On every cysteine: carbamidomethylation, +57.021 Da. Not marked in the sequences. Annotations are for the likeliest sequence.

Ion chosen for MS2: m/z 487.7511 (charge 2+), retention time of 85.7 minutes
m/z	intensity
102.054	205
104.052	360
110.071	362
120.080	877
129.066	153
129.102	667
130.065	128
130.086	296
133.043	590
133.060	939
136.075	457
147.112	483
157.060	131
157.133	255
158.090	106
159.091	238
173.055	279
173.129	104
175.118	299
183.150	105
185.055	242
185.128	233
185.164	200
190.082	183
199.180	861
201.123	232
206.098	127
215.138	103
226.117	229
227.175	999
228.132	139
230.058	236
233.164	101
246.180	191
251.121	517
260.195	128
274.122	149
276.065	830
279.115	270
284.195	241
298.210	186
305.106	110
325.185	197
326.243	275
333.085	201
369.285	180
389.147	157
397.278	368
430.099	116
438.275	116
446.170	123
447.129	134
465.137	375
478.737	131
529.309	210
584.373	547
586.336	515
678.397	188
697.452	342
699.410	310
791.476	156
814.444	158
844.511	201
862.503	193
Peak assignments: {"133.060": "y1", "190.082": "y2", "305.106": "y3", "465.137": "y4", "227.175": "b2", "326.243": "b3", "397.278": "b4", "173.055": "y2-NH3", "447.129": "y4-H2O", "199.180": "a2", "369.285": "a4", "284.195": "int(LVA)", "333.085": "int(CDG)", "389.147": "int(LCD)", "446.170": "int(LCDG)", "133.043": "imm(C(cam))"}
Peptide: ILVALCDGN - 0.99
Modified residues: only the fixed ones; Precursor mass error: -2.7 ppm; Bond coverage: 7 of 8; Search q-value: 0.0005; Protein: Annexin (Anxa1, G3I5L3); Location: 338-346; Species: Cricetulus griseus

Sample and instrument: Sample from Cricetulus griseus. Recorded for this sample: strain: CHO-K1 (monoclonal antibody producing); material: cells; medium: SFM-II; treatment: 37 °C (no shift). Digestion was done with trypsin. Recorded with HCD fragmentation (instrument: Orbitrap Eclipse).